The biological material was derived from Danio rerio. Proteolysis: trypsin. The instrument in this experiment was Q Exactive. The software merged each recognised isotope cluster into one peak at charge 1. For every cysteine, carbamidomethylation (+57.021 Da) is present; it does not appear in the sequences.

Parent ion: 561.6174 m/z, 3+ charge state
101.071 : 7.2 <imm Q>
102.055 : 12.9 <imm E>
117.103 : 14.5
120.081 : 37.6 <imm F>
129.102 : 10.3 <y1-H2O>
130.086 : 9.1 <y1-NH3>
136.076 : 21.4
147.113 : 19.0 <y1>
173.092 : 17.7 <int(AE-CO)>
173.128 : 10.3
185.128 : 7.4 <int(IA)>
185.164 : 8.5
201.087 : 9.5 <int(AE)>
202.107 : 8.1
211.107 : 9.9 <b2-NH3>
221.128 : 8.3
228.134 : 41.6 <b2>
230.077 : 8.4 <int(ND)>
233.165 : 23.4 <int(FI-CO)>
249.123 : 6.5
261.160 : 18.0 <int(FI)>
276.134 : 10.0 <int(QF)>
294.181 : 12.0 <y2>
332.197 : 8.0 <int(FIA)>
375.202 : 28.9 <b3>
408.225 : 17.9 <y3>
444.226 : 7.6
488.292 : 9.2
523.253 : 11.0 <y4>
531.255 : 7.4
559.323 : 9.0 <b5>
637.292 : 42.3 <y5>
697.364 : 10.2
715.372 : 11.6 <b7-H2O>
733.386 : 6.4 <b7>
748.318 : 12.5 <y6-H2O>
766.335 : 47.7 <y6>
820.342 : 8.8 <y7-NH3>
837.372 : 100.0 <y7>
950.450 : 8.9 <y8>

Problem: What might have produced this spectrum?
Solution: VQFIASSIAENDNFK
Posterior probability: 99%